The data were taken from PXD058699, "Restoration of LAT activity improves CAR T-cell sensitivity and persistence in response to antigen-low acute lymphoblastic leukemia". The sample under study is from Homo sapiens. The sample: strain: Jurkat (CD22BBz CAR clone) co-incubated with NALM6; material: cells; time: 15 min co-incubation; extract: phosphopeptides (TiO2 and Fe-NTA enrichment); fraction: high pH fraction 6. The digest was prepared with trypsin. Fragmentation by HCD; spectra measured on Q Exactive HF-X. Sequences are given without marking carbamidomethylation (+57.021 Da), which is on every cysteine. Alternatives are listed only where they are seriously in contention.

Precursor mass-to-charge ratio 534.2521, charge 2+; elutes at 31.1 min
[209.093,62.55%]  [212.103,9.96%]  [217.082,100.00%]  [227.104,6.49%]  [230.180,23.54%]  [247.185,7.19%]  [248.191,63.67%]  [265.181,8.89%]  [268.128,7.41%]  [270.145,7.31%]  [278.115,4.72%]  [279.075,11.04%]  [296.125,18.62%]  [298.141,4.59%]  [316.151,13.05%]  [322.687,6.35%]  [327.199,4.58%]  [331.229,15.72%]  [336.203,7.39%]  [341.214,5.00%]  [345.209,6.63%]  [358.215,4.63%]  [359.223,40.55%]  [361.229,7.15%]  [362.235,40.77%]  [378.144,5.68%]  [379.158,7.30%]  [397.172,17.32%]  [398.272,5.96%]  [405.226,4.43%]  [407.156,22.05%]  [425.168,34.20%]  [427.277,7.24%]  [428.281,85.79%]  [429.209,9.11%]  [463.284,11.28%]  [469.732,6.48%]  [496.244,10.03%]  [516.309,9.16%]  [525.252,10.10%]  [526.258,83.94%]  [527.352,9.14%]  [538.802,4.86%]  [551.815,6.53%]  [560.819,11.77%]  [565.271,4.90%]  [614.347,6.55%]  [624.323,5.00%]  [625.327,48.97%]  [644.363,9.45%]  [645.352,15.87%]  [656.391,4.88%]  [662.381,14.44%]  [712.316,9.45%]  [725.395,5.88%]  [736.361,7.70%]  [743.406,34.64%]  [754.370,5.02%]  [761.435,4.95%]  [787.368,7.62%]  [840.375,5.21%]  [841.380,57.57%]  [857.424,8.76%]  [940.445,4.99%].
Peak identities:
209.09 → b2-H2O
217.08 → internal-SE
227.10 → b2
230.18 → y2-H2O
248.19 → y2
279.08 → internal-PT[Phospho]
296.13 → b3-H2O
298.14 → internal-SEV-H2O
316.15 → internal-SEV
331.23 → y3-H3PO4
378.14 → internal-VPT[Phospho]
425.17 → b4-H2O
428.28 → y4-H3PO4
429.21 → y3
469.73 → y8^2+
525.25 → prec-H2O^2+
526.26 → y4
527.35 → y5-H3PO4
625.33 → y5
656.39 → y6-H3PO4
736.36 → y6-H2O
754.37 → y6
ID: EPSEVPT[Phospho]PK[Label:2H(4)]
Confidence: 0.99
Other candidates: none found
Modified residues: phosphorylation on T7 and a SILAC label on K9
Calculated monoisotopic mass: 1066.4886 Da
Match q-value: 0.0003
Protein match: High mobility group protein HMG-I/HMG-Y (HMGA1, P17096)